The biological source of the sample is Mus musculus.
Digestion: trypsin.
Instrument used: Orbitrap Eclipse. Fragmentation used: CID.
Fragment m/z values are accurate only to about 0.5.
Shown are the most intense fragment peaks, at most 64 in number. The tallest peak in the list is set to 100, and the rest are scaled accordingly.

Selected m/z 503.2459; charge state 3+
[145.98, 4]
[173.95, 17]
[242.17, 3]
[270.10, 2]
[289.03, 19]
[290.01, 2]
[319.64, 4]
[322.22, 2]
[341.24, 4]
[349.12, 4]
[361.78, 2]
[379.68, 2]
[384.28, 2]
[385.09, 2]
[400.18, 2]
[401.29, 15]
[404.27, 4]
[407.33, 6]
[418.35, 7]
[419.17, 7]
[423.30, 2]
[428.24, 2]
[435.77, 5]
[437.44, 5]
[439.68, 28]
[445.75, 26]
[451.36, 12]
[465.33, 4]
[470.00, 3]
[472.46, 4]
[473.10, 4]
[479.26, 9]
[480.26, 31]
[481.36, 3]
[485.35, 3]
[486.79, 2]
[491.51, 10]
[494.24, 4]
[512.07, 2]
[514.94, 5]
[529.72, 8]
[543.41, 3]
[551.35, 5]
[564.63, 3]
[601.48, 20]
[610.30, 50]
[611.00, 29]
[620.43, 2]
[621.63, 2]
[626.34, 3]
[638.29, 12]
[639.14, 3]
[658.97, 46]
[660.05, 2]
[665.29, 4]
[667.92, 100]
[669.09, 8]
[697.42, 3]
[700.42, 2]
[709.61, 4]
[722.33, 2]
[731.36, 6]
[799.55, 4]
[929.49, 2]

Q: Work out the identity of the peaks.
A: {"423.30": "y3", "480.26": "y4", "551.35": "y5", "638.29": "y6", "319.64": "y6++", "610.30": "y12++", "667.92": "y13++", "173.95": "b1", "289.03": "b2", "435.77": "b8++", "479.26": "b9++", "543.41": "b11++", "601.48": "y12-H2O++", "145.98": "a1", "481.36": "y4 M+1", "639.14": "y6 M+1"}

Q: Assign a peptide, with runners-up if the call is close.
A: [+42.0106]-MDPVSQVASAGTFR
Conf.: near certain